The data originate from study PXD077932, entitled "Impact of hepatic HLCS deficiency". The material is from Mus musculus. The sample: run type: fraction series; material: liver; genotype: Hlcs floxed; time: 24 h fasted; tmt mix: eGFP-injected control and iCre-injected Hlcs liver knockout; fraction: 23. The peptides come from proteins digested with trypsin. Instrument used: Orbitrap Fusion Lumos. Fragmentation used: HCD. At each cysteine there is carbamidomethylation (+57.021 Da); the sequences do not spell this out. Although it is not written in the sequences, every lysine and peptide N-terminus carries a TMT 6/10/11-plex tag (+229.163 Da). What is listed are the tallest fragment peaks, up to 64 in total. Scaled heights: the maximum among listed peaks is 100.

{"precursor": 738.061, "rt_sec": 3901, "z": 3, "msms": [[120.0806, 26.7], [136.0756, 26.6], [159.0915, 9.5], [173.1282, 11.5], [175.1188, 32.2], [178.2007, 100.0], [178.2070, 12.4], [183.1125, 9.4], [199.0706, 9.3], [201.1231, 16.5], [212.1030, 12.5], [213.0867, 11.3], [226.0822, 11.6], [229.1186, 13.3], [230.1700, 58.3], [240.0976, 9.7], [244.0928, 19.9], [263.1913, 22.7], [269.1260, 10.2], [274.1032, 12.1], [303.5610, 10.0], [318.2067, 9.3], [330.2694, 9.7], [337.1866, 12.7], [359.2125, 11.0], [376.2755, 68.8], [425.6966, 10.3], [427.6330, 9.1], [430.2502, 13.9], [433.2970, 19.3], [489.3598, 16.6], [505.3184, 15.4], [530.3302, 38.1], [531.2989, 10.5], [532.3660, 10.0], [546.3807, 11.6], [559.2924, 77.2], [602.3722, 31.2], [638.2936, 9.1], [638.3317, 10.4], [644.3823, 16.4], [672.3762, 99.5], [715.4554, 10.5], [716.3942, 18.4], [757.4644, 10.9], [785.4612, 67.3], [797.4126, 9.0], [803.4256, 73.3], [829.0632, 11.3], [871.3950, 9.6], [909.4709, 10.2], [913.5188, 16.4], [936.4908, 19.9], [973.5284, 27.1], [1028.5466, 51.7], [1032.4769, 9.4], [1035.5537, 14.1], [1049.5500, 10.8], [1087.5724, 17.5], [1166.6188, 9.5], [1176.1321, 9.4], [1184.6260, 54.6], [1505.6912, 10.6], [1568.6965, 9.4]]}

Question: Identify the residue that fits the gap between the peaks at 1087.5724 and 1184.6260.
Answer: The interval measures 97.0536 and matches proline (P), residue mass 97.0528.

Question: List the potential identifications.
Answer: EAELLQDPNGLSADIIER
Match confidence: almost certain, 99%

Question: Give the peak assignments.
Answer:
175.12	y1
530.33	y4
716.39	y6
803.43	y7
973.53	y9
1087.57	y10
1184.63	y11
359.21	b1
430.25	b2
559.29	b3
672.38	b4
785.46	b5
913.52	b6
1028.55	b7
1166.62	y11-H2O
531.30	a3
644.38	a4
757.46	a5
173.13	internal LS-CO
183.11	internal LS-H2O
201.12	internal LS
212.10	internal PN
213.09	internal DP
229.12	internal DI
244.09	internal QD
269.13	internal PNG
274.10	internal SAD
230.17	tag ion

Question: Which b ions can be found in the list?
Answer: b1, b2, b3, b4, b5, b6 and b7.